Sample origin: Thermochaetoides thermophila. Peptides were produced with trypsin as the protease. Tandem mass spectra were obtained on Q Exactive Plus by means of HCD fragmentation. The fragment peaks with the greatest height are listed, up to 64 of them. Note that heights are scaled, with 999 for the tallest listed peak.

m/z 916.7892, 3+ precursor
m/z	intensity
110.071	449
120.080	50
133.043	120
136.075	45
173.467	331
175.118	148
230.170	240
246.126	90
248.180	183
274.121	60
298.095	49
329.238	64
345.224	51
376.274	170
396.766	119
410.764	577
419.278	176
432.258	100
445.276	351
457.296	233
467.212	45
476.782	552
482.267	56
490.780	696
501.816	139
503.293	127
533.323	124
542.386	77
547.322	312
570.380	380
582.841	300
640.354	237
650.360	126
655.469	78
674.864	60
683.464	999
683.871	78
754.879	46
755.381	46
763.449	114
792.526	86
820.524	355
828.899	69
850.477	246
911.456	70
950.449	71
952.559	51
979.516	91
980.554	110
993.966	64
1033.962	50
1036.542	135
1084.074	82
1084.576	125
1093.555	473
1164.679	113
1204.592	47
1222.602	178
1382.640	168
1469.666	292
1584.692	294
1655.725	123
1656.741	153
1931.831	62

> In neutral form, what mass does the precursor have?
Multiplying (m/z − 1.00728) by 3 gives a neutral mass of 2747.346 Da.

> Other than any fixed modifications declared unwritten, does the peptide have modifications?
Reportable modification: yes; a TMT 6/10/11-plex tag on the N-terminus, carbamidomethylation on C6, deamidation on N9 and carbamidomethylation on C11.

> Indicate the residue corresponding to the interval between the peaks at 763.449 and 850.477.
The separation is 87.028, consistent with serine (S) at residue mass 87.032.

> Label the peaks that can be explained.
y1 +R 175.12, y3 +GI 345.22, y4 +S 432.26, y5 +A 503.29, y6 +F 650.36, y7 +L 763.45, y8 +S 850.48, y9 +E 979.52, y10 +G 1036.54, y11 +G 1093.56, y12 +E 1222.60, y13 +C(cam) 1382.64, y14 +S 1469.67, y15 +N(deam) 1584.69, y16 +A 1655.73, b1 +(tmt)-V 329.24, b2 +Q 457.30, b3 +L 570.38, b4 +L 683.46, b5 +H 820.52, b5^2 410.76, b6 +C(cam) 980.55, b6^2 490.78, b7^2 +L 547.32, b8 +A 1164.68, b8^2 582.84, b9^2 +N(deam) 640.35, b10^2 +S 683.87, y12-H2O 1204.59, b6-NH3^2 482.27, b10-H2O^2 674.86, b11-H2O^2 754.88, a3 542.39, a4 655.47, a5 792.53, a6 952.56, int(C(cam)L-CO) 246.13, int(C(cam)L) 274.12, int(HC(cam)) 298.10, H immonium 110.07, F immonium 120.08, C(cam) immonium 133.04, intact tag 230.17, b11-H2O^2 M+1 755.38, y16 M+1 1656.74

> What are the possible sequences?
1) (tmt)-VQLLHC(cam)LAN(deam)SC(cam)EGGESLFASGIR, probability 99%

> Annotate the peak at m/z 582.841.
m/z 582.841 is b8^2: the first 8 residues (VQLLHCLA), charge 2+.

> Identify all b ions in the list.
b1, b2, b3, b4, b5, b6, b7, b8, b9 and b10.

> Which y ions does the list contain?
y1, y3, y4, y5, y6, y7, y8, y9, y10, y11, y12, y13, y14, y15 and y16.

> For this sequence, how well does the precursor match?
Using the theoretical m/z of 916.7931, one obtains an error of -4.2 ppm.